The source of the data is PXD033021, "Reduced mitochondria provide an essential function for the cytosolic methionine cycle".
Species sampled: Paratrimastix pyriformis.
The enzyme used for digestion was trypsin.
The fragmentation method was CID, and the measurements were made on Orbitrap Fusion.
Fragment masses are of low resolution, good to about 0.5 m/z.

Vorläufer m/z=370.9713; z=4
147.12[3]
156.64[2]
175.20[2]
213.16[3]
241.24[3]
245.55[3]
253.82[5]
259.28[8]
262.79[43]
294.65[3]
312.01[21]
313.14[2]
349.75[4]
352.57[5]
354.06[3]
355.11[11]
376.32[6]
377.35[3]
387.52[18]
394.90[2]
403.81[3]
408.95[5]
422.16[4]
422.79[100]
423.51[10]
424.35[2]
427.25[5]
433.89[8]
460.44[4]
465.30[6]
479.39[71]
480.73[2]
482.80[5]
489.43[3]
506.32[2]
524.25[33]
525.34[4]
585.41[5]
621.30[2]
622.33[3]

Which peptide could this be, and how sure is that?
(+229.16)-K(+229.16)GEALPDHR - 99%

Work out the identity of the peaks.
  422.79 b4²⁺
  479.39 b5²⁺
  262.79 y4²⁺
  524.25 y4
  312.01 y2
  387.52 b3²⁺
  355.11 y6²⁺
  427.25 y3
  585.41 b7²⁺
  525.34 y4 iso1
  175.20 y1

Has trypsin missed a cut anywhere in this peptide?
n = 1; after K1.

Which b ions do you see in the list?
b3, b4, b5 and b7.

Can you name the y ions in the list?
y1, y2, y3, y4 and y6.